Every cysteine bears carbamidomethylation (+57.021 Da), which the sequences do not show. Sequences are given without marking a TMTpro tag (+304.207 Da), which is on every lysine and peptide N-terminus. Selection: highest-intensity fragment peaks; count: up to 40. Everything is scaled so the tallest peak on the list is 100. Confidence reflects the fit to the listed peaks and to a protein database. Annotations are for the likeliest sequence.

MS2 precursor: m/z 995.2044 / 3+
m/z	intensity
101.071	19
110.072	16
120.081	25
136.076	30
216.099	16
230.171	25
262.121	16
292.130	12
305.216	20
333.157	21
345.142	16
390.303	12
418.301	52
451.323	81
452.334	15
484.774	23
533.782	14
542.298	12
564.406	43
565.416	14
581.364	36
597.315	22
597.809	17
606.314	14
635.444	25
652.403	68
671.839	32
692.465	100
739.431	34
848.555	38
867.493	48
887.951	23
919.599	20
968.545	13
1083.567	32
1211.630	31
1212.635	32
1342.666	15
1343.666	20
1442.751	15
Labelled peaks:
- 101.071: imm(Q)
- 120.081: imm(F)
- 136.076: imm(Y)
- 216.099: int SQ
- 262.121: int FN
- 292.130: int YQ
- 305.216: tag ion
- 333.157: int FNA
- 345.142: int QTD
- 390.303: a1
- 418.301: b1
- 451.323: y1
- 564.406: y2
- 581.364: b2
- 635.444: y3
- 652.403: b3
- 692.465: y4
- 739.431: b4
- 848.555: y6
- 867.493: b5
- 919.599: y7
- 968.545: b6
- 1083.567: b7
- 1211.630: b8
- 1212.635: b8 13C
- 1342.666: b9
- 1343.666: b9 13C
Peptide candidates:
#1 IYASQTDQMVFNAYQAGVGALK: 0.99
PTMs: only the fixed ones; Matched intensity: 78%; Protein match: Charged multivesicular body protein 7 (Chmp7, Q8R1T1); Protein positions: 312-333; Residues whose order the peaks leave open: V10-Q15, G17-V18

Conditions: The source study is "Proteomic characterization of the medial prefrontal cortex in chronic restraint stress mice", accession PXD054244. The sample derives from Mus musculus. Conditions of this sample: material: medial prefrontal cortex. Protein digestion was performed with trypsin. The peptides were measured on Orbitrap Fusion Lumos.